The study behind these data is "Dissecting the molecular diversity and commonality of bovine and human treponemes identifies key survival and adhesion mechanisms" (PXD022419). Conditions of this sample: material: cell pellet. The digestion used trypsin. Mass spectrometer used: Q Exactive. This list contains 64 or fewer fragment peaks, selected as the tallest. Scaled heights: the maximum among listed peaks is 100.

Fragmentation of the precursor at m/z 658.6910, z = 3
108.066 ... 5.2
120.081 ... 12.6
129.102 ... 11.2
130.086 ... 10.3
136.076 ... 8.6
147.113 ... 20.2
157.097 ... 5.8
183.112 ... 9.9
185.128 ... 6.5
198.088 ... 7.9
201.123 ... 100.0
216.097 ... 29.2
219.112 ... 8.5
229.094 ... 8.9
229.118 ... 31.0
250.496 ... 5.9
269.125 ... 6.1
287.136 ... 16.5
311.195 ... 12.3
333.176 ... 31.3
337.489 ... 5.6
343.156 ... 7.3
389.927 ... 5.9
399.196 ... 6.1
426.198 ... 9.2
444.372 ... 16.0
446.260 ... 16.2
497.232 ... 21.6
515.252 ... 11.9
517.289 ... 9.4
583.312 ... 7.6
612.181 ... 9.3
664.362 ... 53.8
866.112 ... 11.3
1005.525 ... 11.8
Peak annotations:
| m/z | ion |
|---|---|
| 147.113 | y1 |
| 333.176 | y3 |
| 446.260 | y4 |
| 517.289 | y5 |
| 664.362 | y6 |
| 1005.525 | y10 |
| 229.118 | b2 |
| 343.156 | b3 |
| 515.252 | b5 |
| 129.102 | y1-H2O |
| 130.086 | y1-NH3 |
| 426.198 | b4-H2O |
| 497.232 | b5-H2O |
| 201.123 | a2 |
| 185.128 | AI internal |
| 198.088 | NT-H2O internal |
| 216.097 | NT internal |
| 219.112 | FA internal |
| 229.094 | GGN internal |
| 269.125 | NTA-H2O internal |
| 287.136 | NTA internal |
| 120.081 | imm. F |
Plausible peptides:
#1 DINTAIIDLGGNIFALGEK, probability 0.99
Mods: none | Formula: C88H144N22O29 | Calculated monoisotopic mass: 1973.0470 Da | Precursor error: +2.1 ppm | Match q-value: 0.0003 | Stretches of unproven order: D1-I2, T4-A5, I6-L9, G10-I13, G17-E18